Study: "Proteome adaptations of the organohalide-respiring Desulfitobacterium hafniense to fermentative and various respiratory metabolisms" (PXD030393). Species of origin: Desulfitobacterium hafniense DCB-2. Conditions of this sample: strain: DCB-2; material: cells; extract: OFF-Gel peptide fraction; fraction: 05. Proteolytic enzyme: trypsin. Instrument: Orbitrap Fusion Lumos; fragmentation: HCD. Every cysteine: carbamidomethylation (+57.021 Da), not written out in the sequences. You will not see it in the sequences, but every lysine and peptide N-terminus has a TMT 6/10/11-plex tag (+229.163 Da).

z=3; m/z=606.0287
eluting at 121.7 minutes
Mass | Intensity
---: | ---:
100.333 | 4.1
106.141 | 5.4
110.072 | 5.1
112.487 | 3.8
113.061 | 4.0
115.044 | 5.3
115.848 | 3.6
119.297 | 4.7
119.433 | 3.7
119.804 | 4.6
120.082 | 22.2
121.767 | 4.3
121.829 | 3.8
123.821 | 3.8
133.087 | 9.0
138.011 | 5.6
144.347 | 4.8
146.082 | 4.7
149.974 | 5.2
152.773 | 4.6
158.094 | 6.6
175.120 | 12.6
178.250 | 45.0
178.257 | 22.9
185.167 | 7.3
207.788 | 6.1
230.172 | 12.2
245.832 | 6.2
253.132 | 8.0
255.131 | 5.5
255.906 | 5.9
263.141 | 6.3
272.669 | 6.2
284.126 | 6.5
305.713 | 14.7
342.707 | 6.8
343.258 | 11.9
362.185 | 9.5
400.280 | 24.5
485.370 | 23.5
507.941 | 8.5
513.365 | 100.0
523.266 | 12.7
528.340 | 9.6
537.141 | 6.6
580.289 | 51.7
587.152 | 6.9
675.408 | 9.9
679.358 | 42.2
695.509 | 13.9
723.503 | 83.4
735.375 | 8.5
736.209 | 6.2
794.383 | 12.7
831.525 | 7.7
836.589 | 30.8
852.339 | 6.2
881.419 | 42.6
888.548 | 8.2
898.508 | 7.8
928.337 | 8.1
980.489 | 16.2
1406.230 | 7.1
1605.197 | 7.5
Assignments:
m/z 175.120: y1 +R
m/z 523.266: y5
m/z 580.289: y6 +G
m/z 679.358: y7 +V
m/z 794.383: y8 +D
m/z 881.419: y9 +S
m/z 980.489: y10 +V
m/z 343.258: b1 +L
m/z 400.280: b2 +G
m/z 513.365: b3 +I
m/z 723.503: b5 +PL
m/z 836.589: b6 +L
m/z 158.094: y1-NH3
m/z 362.185: y3-NH3
m/z 253.132: y5-H2O^2+
m/z 485.370: a3
m/z 695.509: a5
m/z 120.082: imm(F)
m/z 230.172: cleaved tag
Top candidate: LGIPLLVSDVGGSFGR
Estimated confidence: 0.99
Modifications: only the fixed ones; Calculated monoisotopic mass: 1815.0457 Da; Precursor error: +10.2 ppm; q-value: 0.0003; Protein: Probable chemoreceptor glutamine deamidase CheD (cheD, B8FTP6); Protein positions: 122-137; Protein's organism: Desulfitobacterium hafniense